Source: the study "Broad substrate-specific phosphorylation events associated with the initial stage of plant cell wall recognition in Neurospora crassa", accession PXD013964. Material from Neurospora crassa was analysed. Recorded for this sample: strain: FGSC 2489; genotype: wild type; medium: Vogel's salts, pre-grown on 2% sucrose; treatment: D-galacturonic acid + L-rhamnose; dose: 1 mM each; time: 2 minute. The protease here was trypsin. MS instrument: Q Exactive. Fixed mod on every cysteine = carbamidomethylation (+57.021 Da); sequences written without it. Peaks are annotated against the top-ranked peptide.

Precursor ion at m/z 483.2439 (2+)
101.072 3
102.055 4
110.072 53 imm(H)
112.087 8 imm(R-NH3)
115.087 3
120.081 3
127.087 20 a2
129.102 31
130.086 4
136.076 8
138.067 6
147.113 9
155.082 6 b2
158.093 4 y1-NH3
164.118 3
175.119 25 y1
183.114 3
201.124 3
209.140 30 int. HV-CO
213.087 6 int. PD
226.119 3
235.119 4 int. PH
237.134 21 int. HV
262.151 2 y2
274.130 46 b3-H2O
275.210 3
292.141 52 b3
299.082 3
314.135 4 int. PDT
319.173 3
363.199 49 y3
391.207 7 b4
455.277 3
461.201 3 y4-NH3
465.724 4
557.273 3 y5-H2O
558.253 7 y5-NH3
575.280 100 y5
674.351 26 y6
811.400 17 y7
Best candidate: GPHVPDTSR
Chance of being right: 99%
Not ruled out: none
Mods: none
Formula: C40H64N14O14
Monoisotopic mass: 964.4726 Da
Precursor mass error: +0.6 ppm
Bonds covered: 6 of 8
Taxon: Neurospora crassa